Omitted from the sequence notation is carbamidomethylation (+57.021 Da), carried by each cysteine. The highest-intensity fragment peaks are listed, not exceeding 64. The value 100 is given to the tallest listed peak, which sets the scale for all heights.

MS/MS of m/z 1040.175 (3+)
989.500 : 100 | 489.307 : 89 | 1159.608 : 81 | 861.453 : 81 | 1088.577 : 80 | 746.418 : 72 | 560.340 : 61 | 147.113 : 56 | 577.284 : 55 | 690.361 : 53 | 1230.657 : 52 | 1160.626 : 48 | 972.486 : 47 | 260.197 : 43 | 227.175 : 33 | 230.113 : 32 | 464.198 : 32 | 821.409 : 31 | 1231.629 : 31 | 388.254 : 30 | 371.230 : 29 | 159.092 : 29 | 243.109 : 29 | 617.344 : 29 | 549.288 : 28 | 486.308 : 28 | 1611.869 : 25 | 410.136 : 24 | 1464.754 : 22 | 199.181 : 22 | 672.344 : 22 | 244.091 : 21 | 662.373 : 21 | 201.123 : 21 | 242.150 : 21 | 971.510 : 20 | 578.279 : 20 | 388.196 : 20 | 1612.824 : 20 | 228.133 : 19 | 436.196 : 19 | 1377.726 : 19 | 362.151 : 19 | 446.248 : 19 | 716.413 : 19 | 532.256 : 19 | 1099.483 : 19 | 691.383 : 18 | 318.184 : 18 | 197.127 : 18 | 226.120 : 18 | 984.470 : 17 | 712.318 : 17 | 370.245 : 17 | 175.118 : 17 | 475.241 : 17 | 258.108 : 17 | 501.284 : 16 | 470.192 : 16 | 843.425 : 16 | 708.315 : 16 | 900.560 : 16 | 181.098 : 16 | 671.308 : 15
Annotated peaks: 147.113 -> y(1), 159.092 -> W immonium, 199.181 -> internal LL-28, 227.175 -> internal LL, 228.133 -> internal VQ, 230.113 -> internal TQ, 242.150 -> internal QI, 243.109 -> internal NQ, 258.108 -> internal QE, 260.197 -> y(2), 318.184 -> internal GFL, 370.245 -> y(3)-18, 371.230 -> y(3)-17, 388.254 -> y(3), 410.136 -> internal MYD, 464.198 -> b(5), 489.307 -> y(4), 549.288 -> a(6), 560.340 -> y(5), 577.284 -> b(6), 662.373 -> a(7), 672.344 -> b(7)-18, 690.361 -> b(7), 746.418 -> y(6), 821.409 -> b(8), 843.425 -> y(7)-18, 861.453 -> y(7), 971.510 -> y(8)-18, 972.486 -> y(8)-17, 984.470 -> b(9), 989.500 -> y(8), 1088.577 -> y(9), 1099.483 -> b(10), 1159.608 -> y(10), 1230.657 -> y(11), 1377.726 -> y(12), 1464.754 -> y(13)
Sequence: GAMGFLLMYDIANQESFAAVQDWATQIK (0.99)
PTMs: none | Elemental formula: C141H212N34O42S2 | Explained intensity: 72% | Bond coverage: 19 of 27 | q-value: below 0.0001 | Measured neutral mass: 3117.503 Da | Residues the ladder does not order: G1-F5, I11-E15

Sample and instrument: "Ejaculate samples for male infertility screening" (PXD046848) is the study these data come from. This sample is of Homo sapiens origin. Recorded for this sample: material: whole ejaculate; clinical group: healthy normozoospermic fertile. Protease: trypsin. What were the spectra measured on? Q Exactive HF.